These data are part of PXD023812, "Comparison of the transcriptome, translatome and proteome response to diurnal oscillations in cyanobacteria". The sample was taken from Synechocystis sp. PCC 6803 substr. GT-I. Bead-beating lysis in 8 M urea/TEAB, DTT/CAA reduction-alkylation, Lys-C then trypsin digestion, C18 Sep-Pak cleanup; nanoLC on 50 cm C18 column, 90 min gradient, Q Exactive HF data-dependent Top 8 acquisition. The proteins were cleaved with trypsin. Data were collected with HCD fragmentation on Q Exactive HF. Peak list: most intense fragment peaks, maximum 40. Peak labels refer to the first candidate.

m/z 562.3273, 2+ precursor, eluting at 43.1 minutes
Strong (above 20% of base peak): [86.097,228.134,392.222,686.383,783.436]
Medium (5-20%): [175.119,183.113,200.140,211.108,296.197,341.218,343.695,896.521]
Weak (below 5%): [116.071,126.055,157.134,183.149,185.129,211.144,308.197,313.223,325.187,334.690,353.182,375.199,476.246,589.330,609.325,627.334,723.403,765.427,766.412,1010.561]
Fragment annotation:
- 175.119: y1 +R
- 375.199: y3 +AE
- 476.246: y4 +T
- 589.330: y5 +L
- 686.383: y6 +P
- 343.695: y6(2+)
- 783.436: y7 +P
- 392.222: y7(2+)
- 896.521: y8 +I
- 1010.561: y9 +N
- 228.134: b2 +LN
- 341.218: b3 +I
- 334.690: y6-H2O(2+)
- 765.427: y7-H2O
- 766.412: y7-NH3
- 211.108: b2-NH3
- 200.140: a2
- 313.223: a3
- 183.149: int IP-CO
- 211.144: int IP
- 308.197: int IPP
- 325.187: int NIP
- 609.325: int PPLTAE
- 86.097: L/I immonium
Match: LNIPPLTAER
Estimated confidence: 0.99
Next best: nothing close
PTMs: none
Elemental formula: C50H86N14O15
Precursor error: +0.3 ppm
Explained intensity: 95%
From protein: Ribosome-recycling factor (frr, P74456)
Residues: 97-106
Order not shown by the fragments: A8-E9